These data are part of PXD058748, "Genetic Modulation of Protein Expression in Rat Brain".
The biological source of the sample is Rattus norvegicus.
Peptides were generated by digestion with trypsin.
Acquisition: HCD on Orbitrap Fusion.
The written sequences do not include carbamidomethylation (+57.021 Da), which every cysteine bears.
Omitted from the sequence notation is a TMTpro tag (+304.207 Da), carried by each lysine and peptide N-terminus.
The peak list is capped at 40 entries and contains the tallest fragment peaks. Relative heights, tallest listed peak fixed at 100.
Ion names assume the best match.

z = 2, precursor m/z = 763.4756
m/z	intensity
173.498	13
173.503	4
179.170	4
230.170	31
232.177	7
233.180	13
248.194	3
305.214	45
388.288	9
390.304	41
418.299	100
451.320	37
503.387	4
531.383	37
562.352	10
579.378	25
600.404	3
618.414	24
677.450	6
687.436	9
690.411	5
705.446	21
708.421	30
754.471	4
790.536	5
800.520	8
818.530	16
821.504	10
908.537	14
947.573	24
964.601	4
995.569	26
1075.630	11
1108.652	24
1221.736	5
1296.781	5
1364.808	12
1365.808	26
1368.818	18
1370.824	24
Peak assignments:
* 305.21 = intact tag
* 390.30 = a1
* 418.30 = b1
* 451.32 = y1
* 503.39 = a2
* 531.38 = b2
* 562.35 = y2-NH3
* 579.38 = y2
* 600.40 = b3-H2O
* 618.41 = b3
* 677.45 = a4
* 687.44 = b4-H2O
* 690.41 = y3-H2O
* 705.45 = b4
* 708.42 = y3
* 754.47 = prec-H2O^2
* 790.54 = a5
* 800.52 = b5-H2O
* 818.53 = b5
* 821.50 = y4
* 908.54 = y5
* 947.57 = b6
* 995.57 = y6
* 1075.63 = b7
* 1108.65 = y7
ID: IISSIEQK (confidence 0.99)
Calculated monoisotopic mass: 1524.9372 Da | Backbone bonds with an ion: 7 of 7 | From protein: 14-3-3 protein epsilon (Ywhae, P62260) | Position in protein: 62-69 | Protein's organism: Rattus norvegicus | Measured neutral mass: 1524.937 Da | Order not shown by the fragments: none